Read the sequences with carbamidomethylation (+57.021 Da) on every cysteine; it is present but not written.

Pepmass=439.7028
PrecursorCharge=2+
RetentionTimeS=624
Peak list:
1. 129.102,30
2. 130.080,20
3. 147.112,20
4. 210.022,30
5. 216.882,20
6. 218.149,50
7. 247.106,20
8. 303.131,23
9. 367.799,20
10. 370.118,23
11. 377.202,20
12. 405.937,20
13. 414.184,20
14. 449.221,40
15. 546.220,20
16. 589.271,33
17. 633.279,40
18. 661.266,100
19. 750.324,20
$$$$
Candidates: {"[Gln->pyro-Glu]-QYRDDAK": "good"}
Monoisotopic mass: 877.3930 Da
Precursor error: -2.2 ppm
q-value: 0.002
Precursor neutral mass: 877.391 Da
Residues the ladder does not order: Q1-D4
Annotation: 129.10 = y1-H2O, 147.11 = y1, 218.15 = y2, 247.11 = a2, 414.18 = b3-NH3, 546.22 = b4, 661.27 = b5

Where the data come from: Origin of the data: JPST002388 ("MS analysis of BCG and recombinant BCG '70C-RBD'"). Sample conditions: organism: Mycobacterium bovis BCG; medium: Sauton medium; extract: SDS-PAGE gel band, in-gel trypsin digest. The proteins were cleaved with trypsin. Instrument for these spectra: TripleTOF 5600.